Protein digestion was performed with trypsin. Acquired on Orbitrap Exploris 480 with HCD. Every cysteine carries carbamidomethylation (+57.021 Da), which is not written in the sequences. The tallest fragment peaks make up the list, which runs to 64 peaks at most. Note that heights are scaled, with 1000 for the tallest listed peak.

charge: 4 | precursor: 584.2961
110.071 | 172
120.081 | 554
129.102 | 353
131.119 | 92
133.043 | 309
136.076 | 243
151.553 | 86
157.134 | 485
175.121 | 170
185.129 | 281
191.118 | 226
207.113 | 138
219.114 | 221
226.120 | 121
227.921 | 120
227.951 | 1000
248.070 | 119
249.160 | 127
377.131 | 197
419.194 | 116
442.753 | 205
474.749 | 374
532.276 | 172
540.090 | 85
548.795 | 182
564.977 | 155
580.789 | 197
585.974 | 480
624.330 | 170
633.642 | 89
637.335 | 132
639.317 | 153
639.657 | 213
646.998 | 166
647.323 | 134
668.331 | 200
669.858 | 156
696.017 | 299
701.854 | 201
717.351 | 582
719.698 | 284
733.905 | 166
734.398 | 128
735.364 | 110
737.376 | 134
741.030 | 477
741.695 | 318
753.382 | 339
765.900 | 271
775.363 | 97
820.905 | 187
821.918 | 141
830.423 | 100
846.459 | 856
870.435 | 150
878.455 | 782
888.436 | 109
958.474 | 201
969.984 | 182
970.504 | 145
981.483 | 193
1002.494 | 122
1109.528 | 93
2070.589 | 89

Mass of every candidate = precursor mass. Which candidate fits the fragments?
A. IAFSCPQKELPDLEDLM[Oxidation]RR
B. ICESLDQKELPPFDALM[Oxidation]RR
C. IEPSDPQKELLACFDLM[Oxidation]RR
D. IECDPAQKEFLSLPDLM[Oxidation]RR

Option A, IAFSCPQKELPDLEDLM[Oxidation]RR. In terms of matched b and y ions, the counts are 14 for A, 3 for B, 3 for C and 3 for D.

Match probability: 99%
Peaks accounted for: immonium F (120.081); immonium C(cam) (133.043); a2 (157.134); y1 (175.121); b2 (185.129); y7-CH4SO++ (442.753); y7++ (474.749); y9-CH4SO++ (548.795); y9++ (580.789); y14+++ (585.974); y10++ (637.335); y15+++ (639.317); y15+++ isotope (639.657); y16+++ (668.331); y11-CH4SO++ (669.858); y11++ (701.854); y17+++ (717.351); y12-CH4SO++ (733.905); y18+++ (741.030); y12++ (765.900); y14-CH4SO++ (846.459); y14++ (878.455); y15++ (958.474)